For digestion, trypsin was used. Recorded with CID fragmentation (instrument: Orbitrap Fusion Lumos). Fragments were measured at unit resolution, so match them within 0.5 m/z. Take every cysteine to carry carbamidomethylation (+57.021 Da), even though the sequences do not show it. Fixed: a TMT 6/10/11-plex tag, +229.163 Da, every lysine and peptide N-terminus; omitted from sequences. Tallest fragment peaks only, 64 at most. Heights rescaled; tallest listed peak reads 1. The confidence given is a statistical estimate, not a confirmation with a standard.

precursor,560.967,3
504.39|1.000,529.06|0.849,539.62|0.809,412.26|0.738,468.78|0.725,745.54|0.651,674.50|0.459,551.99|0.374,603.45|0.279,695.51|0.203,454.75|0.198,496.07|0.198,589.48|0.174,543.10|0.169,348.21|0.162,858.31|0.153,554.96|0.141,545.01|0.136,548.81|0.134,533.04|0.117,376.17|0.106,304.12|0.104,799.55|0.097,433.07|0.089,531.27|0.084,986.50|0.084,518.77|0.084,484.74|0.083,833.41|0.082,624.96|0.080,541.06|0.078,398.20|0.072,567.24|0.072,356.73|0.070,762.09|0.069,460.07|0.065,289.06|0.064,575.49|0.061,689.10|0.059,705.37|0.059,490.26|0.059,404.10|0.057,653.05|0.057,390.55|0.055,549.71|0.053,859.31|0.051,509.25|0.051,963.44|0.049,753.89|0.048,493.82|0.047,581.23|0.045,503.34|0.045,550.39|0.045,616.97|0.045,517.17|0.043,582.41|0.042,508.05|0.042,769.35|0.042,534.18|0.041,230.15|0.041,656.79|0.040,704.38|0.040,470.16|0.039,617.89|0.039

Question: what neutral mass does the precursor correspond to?
Taking the proton mass 1.00728 off the m/z and then multiplying by 3 gives 1679.879 Da.

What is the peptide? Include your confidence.
EHAQQLAAVAEER
Match probability: 99%

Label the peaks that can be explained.
m/z 348.21: b4^2
m/z 412.26: b5^2
m/z 468.78: b6^2
m/z 493.82: y9^2
m/z 504.39: y4
m/z 539.62: b8^2 or a3
m/z 589.48: b9^2
m/z 603.45: y5
m/z 624.96: b10^2
m/z 674.50: y6
m/z 695.51: b4
m/z 745.54: y7

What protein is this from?
Nuclear mitotic apparatus protein 1 (NUMA1, A0A0B8RSH5), residues 579 to 591.

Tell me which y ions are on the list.
y4, y5, y6, y7 and y9.

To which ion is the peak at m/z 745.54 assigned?
Ion y7 is the peak at m/z 745.54: the last 7 residues (AAVAEER), charge 1+.